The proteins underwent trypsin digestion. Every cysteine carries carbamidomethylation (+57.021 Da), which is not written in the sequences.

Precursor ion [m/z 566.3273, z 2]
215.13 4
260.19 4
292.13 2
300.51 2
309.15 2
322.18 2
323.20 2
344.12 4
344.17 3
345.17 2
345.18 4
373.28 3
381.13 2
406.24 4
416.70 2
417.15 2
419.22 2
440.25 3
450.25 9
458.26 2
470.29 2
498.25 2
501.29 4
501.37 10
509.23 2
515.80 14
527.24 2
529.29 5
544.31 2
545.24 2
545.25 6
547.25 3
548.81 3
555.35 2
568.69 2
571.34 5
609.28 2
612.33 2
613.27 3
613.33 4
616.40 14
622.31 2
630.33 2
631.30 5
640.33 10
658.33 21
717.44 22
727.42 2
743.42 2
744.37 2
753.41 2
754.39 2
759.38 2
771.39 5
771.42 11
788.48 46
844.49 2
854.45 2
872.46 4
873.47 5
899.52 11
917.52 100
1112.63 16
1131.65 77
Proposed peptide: TIEATDKILK, 0.50 / TLEATDKILK, 0.50
Leucine and isoleucine cannot be told apart here.
Precursor neutral mass: 1130.640 Da
Labelled peaks for the first candidate: y8 at 917.52; precursor at 1131.65; y7 at 788.48; y6 at 717.44; y9++ at 515.80; y5 at 616.40; y8-H2O at 899.52; y4 at 501.37; y8-H2O++ at 450.25; b6 at 631.30; y2 at 260.19; b8 at 872.46; y3 at 373.28; b3 at 344.17; b6-H2O at 613.27; b5-H2O at 498.25; internal TDKI at 458.26; b8-H2O at 854.45; b7 at 759.38